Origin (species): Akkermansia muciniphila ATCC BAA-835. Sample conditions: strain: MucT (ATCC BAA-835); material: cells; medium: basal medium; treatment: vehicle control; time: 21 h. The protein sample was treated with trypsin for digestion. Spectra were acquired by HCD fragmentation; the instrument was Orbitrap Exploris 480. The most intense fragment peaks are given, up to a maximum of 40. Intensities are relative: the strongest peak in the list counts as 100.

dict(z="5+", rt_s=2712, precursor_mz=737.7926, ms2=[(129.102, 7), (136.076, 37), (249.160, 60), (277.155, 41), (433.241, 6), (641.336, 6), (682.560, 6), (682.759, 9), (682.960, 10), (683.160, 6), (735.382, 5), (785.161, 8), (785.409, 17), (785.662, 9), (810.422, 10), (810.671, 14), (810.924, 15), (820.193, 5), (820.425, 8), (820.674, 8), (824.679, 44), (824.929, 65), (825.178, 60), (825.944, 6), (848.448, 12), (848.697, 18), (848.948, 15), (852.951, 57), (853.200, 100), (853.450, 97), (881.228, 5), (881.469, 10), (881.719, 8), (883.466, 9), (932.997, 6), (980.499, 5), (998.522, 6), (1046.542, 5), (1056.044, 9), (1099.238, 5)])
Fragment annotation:
- y5, 433.241
- y7, 641.336
- y17(2+), 825.944
- y18(2+), 883.466
- y19(2+), 932.997
- y20(2+), 998.522
- y21(2+), 1056.044
- y30(3+), 1046.542
- y32(3+), 1099.238
- y33(5+), 682.560
- b2, 277.155
- y1-H2O, 129.102
- a2, 249.160
- imm(Y), 136.076
- y33(5+) isotope, 682.759
- y33(5+) 2nd isotope, 682.960
- y33(5+) 3rd isotope, 683.160
First choice: YLLGTSIARPC(pam)ISKDMVDLAIREGADAIAHGATGK
Confidence in the match: very low, 30%